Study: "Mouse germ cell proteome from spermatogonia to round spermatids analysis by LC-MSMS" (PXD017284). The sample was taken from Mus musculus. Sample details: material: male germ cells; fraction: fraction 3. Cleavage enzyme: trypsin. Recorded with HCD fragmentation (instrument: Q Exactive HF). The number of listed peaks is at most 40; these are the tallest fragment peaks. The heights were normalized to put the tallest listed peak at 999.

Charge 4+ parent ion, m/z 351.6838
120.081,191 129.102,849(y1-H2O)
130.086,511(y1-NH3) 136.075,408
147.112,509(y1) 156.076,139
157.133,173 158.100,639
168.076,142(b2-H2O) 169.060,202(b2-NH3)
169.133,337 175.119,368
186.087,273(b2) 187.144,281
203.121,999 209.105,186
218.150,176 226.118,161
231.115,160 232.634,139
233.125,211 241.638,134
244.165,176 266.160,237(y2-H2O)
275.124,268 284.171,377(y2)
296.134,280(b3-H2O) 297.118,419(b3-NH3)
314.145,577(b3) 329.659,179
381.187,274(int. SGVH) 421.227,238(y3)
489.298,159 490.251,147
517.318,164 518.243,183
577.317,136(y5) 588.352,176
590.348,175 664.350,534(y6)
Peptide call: QGQPVMVSGVHHK
Chance of being right: 99%
Not ruled out: none
Mods: none
Elemental formula: C60H98N20O17S
Monoisotopic mass: 1402.7140 Da
Matched intensity: 47%
Bond coverage: 7 of 12
Measured neutral mass: 1402.706 Da
Residues whose order the peaks leave open: Q1-G2, P4-V7, G9-V10